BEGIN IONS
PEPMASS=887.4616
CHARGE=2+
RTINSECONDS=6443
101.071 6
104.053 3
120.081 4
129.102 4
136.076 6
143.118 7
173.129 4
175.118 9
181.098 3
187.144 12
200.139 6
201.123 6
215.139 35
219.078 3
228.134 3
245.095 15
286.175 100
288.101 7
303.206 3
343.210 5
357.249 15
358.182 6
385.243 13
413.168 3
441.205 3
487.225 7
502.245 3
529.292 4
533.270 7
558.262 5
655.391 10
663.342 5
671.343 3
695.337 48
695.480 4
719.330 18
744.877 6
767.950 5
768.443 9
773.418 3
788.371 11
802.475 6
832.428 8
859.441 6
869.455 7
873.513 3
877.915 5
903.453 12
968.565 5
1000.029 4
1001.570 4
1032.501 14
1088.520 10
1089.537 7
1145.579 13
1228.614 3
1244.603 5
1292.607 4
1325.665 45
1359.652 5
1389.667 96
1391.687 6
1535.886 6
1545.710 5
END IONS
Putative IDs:
#1 TLAVPM[Oxidation]IEALGESGVDR: 0.90
Modifications: oxidation on M6 | Chemical formula: C75H128N20O27S | Monoisotopic mass: 1772.8979 Da | Precursor mass error: +6.1 ppm | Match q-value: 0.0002 | Precursor neutral mass: 1772.909 Da | Stretches of unproven order: T1-L2, G11-E12, S13-D16
Assigned peaks: 104.053 Imm-M; 175.118 y1; 187.144 a2; 215.139 b2; 245.095 int PM[Oxidation]; 286.175 b3; 357.249 a4; 385.243 b4; 487.225 int PM[Oxidation]IE; 533.270 y5; 558.262 int PM[Oxidation]IEA; 663.342 y13-CH4SO++; 671.343 int PM[Oxidation]IEAL; 695.337 y13++; 719.330 y7; 744.877 y14++; 832.428 y8; 903.453 y9; 1032.501 y10; 1145.579 y11; 1228.614 y12-CH4SO; 1292.607 y12; 1325.665 y13-CH4SO; 1389.667 y13

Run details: Proteolytic enzyme: trypsin. Instrument: Orbitrap Exploris 480, HCD.